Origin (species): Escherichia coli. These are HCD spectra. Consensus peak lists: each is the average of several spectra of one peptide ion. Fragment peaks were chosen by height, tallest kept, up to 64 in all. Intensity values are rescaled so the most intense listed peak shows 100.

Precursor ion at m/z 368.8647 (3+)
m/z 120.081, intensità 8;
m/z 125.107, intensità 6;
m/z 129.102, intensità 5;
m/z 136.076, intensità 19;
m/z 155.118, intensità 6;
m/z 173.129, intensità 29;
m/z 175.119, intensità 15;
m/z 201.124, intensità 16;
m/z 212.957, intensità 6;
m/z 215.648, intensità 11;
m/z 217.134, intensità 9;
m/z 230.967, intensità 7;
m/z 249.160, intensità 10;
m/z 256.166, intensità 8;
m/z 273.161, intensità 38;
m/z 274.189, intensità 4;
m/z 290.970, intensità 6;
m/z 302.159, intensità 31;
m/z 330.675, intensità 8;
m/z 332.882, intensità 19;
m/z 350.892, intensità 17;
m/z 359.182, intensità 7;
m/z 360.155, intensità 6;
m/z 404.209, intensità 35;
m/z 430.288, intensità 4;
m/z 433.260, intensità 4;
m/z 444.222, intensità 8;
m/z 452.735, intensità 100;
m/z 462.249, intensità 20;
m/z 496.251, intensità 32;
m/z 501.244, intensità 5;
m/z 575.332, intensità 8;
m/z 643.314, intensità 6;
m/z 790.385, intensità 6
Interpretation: LSPFDDRVR (99%)
PTMs: none
Calculated mass: 1103.5724 Da
Intensity explained: 69%
Cleavages seen: 8 of 8
From protein: Poly-beta-1,6-N-acetyl-D-glucosamine N-deacetylase (pgaB, P75906)
Location: 435-443
Organism: Escherichia coli
Residues whose order the peaks leave open: none
What each peak is: 175.119 [y1], 274.189 [y2], 430.288 [y3], 215.648 [y3++], 273.161 [y4++], 330.675 [y5++], 404.209 [y6++], 452.735 [y7++], 302.159 [y7+++], 496.251 [y8++], 201.124 [b2], 643.314 [y5-NH3], 790.385 [y6-NH3], 444.222 [y7-NH3++], 173.129 [a2], 360.155 [int(PFD)], 120.081 [Imm-F]